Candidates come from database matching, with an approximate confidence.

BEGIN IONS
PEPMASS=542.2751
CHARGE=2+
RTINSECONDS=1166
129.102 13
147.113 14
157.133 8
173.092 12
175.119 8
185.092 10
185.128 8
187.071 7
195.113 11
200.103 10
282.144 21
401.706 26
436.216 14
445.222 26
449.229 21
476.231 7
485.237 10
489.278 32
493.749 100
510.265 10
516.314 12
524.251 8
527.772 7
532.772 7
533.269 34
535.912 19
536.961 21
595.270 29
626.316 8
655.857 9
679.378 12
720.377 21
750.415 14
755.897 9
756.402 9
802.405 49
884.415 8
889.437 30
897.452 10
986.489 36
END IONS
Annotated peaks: 175.119 -> y1; 185.092 -> internal-PS; 195.113 -> b2; 282.144 -> b3; 401.706 -> y7++; 436.216 -> y8-H2O++; 445.222 -> y8++; 485.237 -> y9-NH3++; 489.278 -> y4; 493.749 -> y9++; 533.269 -> p-H2O++; 595.270 -> b6; 802.405 -> y7; 889.437 -> y8; 986.489 -> y9
Matches:
#1 PPSPTDNISR [99%]
Formula: C45H74N14O17; Monoisotopic mass: 1082.5356 Da; Precursor error: +0.0 ppm; Intensity explained: 60%; Order taken from the database: P4-D6, N7-S9

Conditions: Experimental condition: run type: standard. Which fragmentation method? HCD. Origin: chemical peptide synthesis.